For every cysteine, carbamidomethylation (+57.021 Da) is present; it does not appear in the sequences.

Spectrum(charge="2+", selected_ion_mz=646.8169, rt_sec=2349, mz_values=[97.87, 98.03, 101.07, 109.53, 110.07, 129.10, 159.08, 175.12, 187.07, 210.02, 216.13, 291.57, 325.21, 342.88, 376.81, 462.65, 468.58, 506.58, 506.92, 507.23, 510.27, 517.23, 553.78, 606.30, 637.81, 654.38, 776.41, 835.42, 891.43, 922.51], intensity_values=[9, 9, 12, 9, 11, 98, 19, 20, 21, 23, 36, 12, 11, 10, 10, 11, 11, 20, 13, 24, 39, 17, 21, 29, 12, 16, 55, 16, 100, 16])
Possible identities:
  DASKDGLVCTAR	almost certain, 99%
Mods: only the fixed ones
Precursor error: +0.2 ppm
Explained intensity: 55%
Backbone bonds with an ion: 7 of 11
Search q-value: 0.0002
Protein match: Delta(24)-sterol reductase (DIM, Q39085)
Taxon: Arabidopsis thaliana
Stretches of unproven order: D1-A2, G6-L7, C9-A11
Identified fragments: a2 at 159.08, y1 at 175.12, b2 at 187.07, SK internal at 216.13, y4 at 507.23, y9²⁺ at 510.27, b5 at 517.23, y10²⁺ at 553.78, y5 at 606.30, precursor-H2O²⁺ at 637.81, y7 at 776.41, y8 at 891.43

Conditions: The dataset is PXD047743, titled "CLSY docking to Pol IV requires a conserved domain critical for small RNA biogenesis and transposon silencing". Source species: Arabidopsis thaliana. Conditions of this sample: material: flowers, immunoprecipitated. Proteins were subjected to digestion with trypsin. Data were collected on Q Exactive.